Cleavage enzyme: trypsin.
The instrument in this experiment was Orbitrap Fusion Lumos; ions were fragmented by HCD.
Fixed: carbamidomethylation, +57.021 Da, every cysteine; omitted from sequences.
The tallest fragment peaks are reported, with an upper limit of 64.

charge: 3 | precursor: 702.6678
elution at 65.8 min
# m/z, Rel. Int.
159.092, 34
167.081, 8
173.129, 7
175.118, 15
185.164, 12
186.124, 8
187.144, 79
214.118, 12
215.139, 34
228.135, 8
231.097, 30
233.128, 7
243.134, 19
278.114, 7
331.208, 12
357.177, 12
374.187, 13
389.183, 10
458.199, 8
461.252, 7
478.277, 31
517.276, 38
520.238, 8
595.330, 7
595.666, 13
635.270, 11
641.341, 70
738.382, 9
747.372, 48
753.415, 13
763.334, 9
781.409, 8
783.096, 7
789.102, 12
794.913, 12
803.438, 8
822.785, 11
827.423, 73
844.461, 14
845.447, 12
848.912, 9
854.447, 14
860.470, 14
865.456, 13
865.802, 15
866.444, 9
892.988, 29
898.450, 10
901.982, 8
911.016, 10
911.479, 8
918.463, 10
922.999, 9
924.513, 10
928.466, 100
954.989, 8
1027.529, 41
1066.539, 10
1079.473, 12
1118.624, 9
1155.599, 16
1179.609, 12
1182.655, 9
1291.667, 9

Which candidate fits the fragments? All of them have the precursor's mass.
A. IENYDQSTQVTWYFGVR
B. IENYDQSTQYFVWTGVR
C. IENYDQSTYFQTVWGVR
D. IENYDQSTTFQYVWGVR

A
The number of matched b and y ions is 14 for A, 10 for B, 9 for C and 8 for D.

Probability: 99%
Explained peaks:
| m/z | ion |
|---|---|
| 175.12 | y1 |
| 331.21 | y3 |
| 478.28 | y4 |
| 641.34 | y5 |
| 827.42 | y6 |
| 928.47 | y7 |
| 1027.53 | y8 |
| 1155.60 | y9 |
| 243.13 | b2 |
| 357.18 | b3 |
| 520.24 | b4 |
| 635.27 | b5 |
| 763.33 | b6 |
| 1079.47 | b9 |
| 461.25 | y4-NH3 |
| 215.14 | a2 |
| 228.14 | internal-QV |
| 278.11 | internal-NY |
| 159.09 | Imm-W |